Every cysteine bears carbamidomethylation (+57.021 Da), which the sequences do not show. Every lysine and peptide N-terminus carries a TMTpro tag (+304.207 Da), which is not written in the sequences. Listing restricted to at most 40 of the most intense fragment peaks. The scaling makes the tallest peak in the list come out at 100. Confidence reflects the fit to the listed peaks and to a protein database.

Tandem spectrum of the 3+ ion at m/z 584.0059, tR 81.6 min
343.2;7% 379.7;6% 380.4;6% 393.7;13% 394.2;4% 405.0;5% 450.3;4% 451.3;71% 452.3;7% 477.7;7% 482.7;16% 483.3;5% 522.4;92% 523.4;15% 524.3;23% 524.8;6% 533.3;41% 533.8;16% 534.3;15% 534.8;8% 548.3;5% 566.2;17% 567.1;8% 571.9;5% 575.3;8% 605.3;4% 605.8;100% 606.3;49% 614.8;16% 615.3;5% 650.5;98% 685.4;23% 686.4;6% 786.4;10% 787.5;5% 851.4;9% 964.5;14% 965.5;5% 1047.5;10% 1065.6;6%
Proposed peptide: LNFDGITYAK (0.99)
Mass error: +0.0 ppm; Explained intensity: 77%; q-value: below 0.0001; Precursor neutral mass: 1748.996 Da; Residues the ladder does not order: L1-G5
Assignments: y(3)++ 343.2, y(4)++ 393.7, y(5)++ 450.3, y(1) 451.3, y(1) iso1 452.3, b(6)++ 482.7, y(2) 522.4, y(2) iso1 523.4, b(7)-H2O++ 524.3, b(7)++ 533.3, b(8)-H2O++ 605.8, b(8)++ 614.8, b(9)++ 650.5, y(3) 685.4, y(3) iso1 686.4, y(4) 786.4, y(4) iso1 787.5, b(5) 851.4, b(6) 964.5, b(6) iso1 965.5, b(7)-H2O 1047.5, b(7) 1065.6

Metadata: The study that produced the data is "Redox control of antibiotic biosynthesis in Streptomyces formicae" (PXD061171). The biological source of the sample is Streptomyces formicae. Experimental condition: material: whole-cell biomass; medium: SFM agar; time: 5 days growth. Proteolysis was carried out with trypsin. Instrument used: Orbitrap Eclipse. Fragmentation used: CID. Fragments were measured at unit resolution, so match them within 0.5 m/z.